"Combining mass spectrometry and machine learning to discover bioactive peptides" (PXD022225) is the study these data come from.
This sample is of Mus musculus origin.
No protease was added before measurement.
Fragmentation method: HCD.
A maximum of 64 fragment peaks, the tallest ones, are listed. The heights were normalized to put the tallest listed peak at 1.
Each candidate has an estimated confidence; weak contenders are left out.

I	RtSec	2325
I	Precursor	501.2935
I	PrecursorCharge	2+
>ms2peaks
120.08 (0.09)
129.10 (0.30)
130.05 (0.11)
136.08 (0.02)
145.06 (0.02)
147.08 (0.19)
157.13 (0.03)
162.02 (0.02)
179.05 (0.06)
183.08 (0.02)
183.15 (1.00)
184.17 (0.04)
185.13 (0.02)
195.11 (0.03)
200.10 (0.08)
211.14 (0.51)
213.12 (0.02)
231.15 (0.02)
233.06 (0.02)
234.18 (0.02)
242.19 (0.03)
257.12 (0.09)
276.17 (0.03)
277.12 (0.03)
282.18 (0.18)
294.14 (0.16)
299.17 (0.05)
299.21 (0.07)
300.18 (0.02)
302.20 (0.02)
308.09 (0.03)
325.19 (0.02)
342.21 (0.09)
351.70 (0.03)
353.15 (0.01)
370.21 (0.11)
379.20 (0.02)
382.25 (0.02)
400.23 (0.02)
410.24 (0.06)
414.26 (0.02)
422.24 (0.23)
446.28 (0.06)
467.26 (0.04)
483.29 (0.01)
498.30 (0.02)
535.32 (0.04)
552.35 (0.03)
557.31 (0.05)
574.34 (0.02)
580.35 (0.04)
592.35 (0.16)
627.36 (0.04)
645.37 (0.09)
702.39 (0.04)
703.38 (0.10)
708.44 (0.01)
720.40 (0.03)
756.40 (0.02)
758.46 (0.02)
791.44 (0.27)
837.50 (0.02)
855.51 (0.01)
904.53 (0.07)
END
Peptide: PLAQGIKFQ
Confidence in the match: confident
PTMs: none
Calculated mass: 1000.5706 Da
Explained intensity: 78%
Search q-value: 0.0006
Protein match: Alpha-aminoadipic semialdehyde dehydrogenase (Aldh7a1, Q9DBF1)
Residues: 531-539
Protein's organism: Mus musculus
Neutral mass: 1000.572 Da
Marked peaks:
y1: 147.08
y2: 294.14
y3: 422.24
y4: 535.32
y5: 592.35
y6: 720.40
y7: 791.44
y8: 904.53
b2: 211.14
b3: 282.18
b4: 410.24
b5: 467.26
b6: 580.35
b7: 708.44
b8: 855.51
y1-17: 130.05
y2-17: 277.12
y6-17: 703.38
b8-18: 837.50
a2: 183.15
a4: 382.25
a6: 552.35
int LA-28: 157.13
int LA: 185.13
int AQ: 200.10
int IK: 242.19
int AQG: 257.12
int KF: 276.17
int QGI: 299.17
int GIK: 299.21
int LAQG: 370.21
int GIKF: 446.28
imm F: 120.08